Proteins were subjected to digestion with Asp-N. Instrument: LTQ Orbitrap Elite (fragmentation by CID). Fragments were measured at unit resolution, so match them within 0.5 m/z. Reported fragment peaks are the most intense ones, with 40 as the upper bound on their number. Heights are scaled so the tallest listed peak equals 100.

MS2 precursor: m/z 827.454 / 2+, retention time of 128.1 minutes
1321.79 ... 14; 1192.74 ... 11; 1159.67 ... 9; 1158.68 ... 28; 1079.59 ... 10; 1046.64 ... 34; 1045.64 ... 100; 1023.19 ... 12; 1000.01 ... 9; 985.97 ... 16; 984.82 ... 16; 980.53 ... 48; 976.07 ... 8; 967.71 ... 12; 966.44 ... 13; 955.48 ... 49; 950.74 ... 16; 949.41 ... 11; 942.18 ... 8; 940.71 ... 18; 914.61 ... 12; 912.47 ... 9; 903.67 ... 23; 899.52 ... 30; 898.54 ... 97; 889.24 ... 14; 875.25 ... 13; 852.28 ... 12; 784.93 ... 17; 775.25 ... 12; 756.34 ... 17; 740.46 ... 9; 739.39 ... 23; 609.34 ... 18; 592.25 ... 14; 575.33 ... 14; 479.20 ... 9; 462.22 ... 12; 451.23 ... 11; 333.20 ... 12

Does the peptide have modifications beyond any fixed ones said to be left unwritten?
The answer is no.

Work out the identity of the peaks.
{"y9": 1045.64, "y8": 898.54, "y9 iso1": 1046.64, "y8 iso1": 899.52, "y10": 1158.68, "b6-NH3": 739.39, "b5": 609.34, "b6": 756.34, "b5-NH3": 592.25, "y11 or b11": 1321.79, "y5": 575.33, "b8": 966.44, "y4": 462.22, "b3 or y3": 333.20, "b8-NH3": 949.41, "b10": 1192.74, "b9": 1079.59, "b4-NH3": 479.20, "b6-NH3 iso1": 740.46, "y10 iso1": 1159.67}

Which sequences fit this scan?
ANFYIFPLLLEARS
Reliability: confident

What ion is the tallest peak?
That's y9 at m/z 1045.64, in other words the last 9 residues (FPLLLEARS), charge 1+.

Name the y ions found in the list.
y4, y5, y8, y9 and y10.

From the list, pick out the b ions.
b5, b6, b8, b9 and b10.